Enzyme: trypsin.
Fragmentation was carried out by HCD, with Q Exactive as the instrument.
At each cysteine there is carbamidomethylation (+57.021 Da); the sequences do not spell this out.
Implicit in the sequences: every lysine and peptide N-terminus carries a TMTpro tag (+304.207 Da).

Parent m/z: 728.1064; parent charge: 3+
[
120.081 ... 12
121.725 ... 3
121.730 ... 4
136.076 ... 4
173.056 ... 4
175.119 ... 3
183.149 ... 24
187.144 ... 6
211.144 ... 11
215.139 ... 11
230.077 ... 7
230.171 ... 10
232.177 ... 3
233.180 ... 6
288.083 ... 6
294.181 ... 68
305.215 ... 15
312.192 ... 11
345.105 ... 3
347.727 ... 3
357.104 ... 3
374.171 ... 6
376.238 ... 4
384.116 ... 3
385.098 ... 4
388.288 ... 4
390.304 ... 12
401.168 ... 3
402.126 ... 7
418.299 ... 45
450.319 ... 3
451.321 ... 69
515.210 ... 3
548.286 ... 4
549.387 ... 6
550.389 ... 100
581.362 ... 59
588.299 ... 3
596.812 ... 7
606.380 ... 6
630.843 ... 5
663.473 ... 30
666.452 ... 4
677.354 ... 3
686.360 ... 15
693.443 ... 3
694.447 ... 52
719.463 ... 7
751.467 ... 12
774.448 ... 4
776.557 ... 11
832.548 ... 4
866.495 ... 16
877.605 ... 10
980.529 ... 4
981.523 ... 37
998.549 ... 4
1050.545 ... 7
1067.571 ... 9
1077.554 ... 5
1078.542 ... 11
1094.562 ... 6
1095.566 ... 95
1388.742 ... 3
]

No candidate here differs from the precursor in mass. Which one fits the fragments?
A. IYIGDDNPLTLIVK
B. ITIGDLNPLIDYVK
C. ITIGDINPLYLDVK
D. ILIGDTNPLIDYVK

Answer: A, IYIGDDNPLTLIVK.

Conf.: near certain
Assigned peaks:
y1: 451.321
y2: 550.389
y3: 663.473
y4: 776.557
y5: 877.605
b1: 418.299
b2: 581.362
b3: 694.447
b4: 751.467
b5: 866.495
b6: 981.523
b7: 1095.566
b7-H2O: 1077.554
b7-NH3: 1078.542
b10-H2O: 1388.742
a1: 390.304
a3: 666.452
a7: 1067.571
int(GD): 173.056
int(PL-CO): 183.149
int(LT-CO): 187.144
int(PL): 211.144
int(LT): 215.139
int(DN): 230.077
int(GDD): 288.083
int(PLT-H2O): 294.181
int(PLT): 312.192
int(DDN): 345.105
int(IGDD): 401.168
int(GDDN): 402.126
imm(Y): 136.076
intact tag: 305.215
Likely co-fragmented peptide: LTSIIFAEDITTGQVLR/3 at m/z 727.75, with y1 175.119, b3 606.380, b4 719.463, y7 774.448, b5 832.548